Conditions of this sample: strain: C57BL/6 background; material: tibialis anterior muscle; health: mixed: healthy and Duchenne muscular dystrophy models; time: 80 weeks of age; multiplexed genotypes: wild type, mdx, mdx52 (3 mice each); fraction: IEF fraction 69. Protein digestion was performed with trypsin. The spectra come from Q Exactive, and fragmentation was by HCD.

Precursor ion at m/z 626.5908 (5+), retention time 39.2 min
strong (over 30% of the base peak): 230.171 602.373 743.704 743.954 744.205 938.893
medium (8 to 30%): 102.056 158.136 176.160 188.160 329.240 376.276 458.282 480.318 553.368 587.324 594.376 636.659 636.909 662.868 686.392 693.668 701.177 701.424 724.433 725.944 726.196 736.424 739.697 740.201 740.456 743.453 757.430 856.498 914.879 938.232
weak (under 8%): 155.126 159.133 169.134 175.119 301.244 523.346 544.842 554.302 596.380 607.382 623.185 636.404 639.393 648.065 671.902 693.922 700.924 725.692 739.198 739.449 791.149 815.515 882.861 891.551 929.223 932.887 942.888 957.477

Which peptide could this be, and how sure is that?
[TMT6plex]-VEEVAVK[TMT6plex]EEIK[TMT6plex]VEK[TMT6plex]PEK[TMT6plex] - 99%

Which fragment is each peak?
102.056 -> immonium E; 230.171 -> tag ion; 301.244 -> a_1; 329.240 -> b_1; 376.276 -> y_1; 458.282 -> b_2; 480.318 -> y_4++; 544.842 -> y_5++; 553.368 -> y_8+++; 587.324 -> b_3; 594.376 -> y_6++; 596.380 -> y_9+++; 602.373 -> y_3; 607.382 -> b_7++; 623.185 -> precursor-NH3^5; 639.393 -> y_10+++; 648.065 -> b_11+++; 671.902 -> b_8++; 686.392 -> b_4; 736.424 -> b_9++; 757.430 -> b_5; 856.498 -> b_6